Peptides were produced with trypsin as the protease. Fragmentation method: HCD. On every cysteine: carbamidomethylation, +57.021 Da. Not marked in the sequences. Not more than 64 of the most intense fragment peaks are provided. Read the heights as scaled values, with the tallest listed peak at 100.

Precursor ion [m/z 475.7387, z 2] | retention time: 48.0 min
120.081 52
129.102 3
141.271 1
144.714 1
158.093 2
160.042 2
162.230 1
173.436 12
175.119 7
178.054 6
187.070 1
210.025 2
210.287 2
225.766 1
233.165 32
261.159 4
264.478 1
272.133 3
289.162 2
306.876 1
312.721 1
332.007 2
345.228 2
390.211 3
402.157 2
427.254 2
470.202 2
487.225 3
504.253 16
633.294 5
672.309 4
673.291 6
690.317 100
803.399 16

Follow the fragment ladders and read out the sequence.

Precursor: m/z 475.7387; charge: 2+; neutral mass: 949.463 Da.

Start at 19.018 (water plus a proton) and follow the y series from the C-terminus:
y1 175.119: +156.101 = R
y2 289.162: +114.043 = N
y3 390.211: +101.049 = T
y4 504.253: +114.042 = N
y5 633.294: +129.041 = E
y6 690.317: +57.023 = G
y7 803.399: +113.082 = L/I
Going from the last y ion to the whole peptide (MH+): 147.07 = F

Calculated mass 949.462 Da; matched peptide FLGENTNR. The mass differences alone cannot distinguish L from I.

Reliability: 99%
Peaks accounted for: 175.119 y1; 289.162 y2; 390.211 y3; 504.253 y4; 633.294 y5; 690.317 y6; 803.399 y7; 261.159 b2; 158.093 y1-NH3; 272.133 y2-NH3; 487.225 y4-NH3; 672.309 y6-H2O; 673.291 y6-NH3; 233.165 a2; 187.070 internal GE; 120.081 imm. F